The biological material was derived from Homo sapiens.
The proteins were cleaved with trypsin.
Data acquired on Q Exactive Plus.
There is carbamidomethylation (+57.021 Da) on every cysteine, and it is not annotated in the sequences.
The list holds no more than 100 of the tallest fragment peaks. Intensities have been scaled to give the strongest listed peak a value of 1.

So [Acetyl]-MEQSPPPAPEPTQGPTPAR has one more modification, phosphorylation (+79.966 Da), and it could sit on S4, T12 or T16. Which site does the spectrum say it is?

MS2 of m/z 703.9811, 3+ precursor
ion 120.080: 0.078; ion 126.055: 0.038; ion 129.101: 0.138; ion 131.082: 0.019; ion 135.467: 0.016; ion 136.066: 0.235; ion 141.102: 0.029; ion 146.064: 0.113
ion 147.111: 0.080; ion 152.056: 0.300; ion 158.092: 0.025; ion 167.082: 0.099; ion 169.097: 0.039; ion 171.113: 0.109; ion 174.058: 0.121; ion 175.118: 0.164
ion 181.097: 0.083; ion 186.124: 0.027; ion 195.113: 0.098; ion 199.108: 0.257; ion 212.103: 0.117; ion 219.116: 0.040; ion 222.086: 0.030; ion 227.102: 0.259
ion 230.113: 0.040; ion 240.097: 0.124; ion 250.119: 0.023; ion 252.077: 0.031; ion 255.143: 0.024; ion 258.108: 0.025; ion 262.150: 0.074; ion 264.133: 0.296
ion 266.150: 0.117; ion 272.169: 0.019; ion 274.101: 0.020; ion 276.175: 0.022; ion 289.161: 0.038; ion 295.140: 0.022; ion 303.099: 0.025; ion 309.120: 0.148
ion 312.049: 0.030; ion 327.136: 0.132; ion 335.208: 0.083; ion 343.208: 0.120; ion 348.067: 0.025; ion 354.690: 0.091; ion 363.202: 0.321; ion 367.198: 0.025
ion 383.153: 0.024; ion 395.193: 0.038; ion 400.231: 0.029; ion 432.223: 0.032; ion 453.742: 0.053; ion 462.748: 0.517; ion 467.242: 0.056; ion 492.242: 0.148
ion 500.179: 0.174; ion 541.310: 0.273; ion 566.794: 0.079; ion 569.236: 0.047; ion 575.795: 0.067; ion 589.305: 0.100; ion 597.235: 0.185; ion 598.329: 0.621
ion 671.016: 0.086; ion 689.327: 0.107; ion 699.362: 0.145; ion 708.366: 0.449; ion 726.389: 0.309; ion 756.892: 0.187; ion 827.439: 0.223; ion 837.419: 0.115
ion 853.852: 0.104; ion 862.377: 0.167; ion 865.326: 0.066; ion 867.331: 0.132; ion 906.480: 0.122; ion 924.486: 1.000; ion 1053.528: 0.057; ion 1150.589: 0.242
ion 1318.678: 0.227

Assigned site S4: [Acetyl]-MEQS[Phospho]PPPAPEPTQGPTPAR. Agreement with y9++ at 462.748, y9 at 924.486 and y11 at 1150.589 is found for S4 but not for T12. It is S4, and not T16, that fits y9++ at 462.748, y6 at 598.329 and y9 at 924.486.

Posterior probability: 0.99
Labelled peaks: 141.102 is PA-CO internal | 146.064 is a1 | 158.092 is y1-NH3 | 169.097 is PA internal | 171.113 is PT-CO internal | 174.058 is b1 | 175.118 is y1 | 181.097 is PT-H2O internal | 195.113 is PP internal | 199.108 is PT internal | 212.103 is TQ-H2O internal | 227.102 is PE internal | 230.113 is TQ internal | 240.097 is EQ-H2O internal | 258.108 is EQ internal | 262.150 is y5-H2O++ | 266.150 is PPA internal | 303.099 is b2 | 343.208 is y3 | 354.690 is y7-H2O++ | 363.202 is PPPA internal | 367.198 is PTPA internal | 395.193 is PAPE internal | 453.742 is y9-H2O++ | 462.748 is y9++ | 492.242 is PPAPE internal | 500.179 is b4-H3PO4 | 541.310 is y5 | 566.794 is y11-H2O++ | 575.795 is y11++ | 597.235 is b5-H3PO4 | 598.329 is y6 | 699.362 is y14-H2O++ | 708.366 is y14++ | 726.389 is y7 | 756.892 is y15++ | 827.439 is y8 | 862.377 is b8-H3PO4 | 906.480 is y9-H2O | 924.486 is y9 | 1053.528 is y10 | 1150.589 is y11 | 1318.678 is y13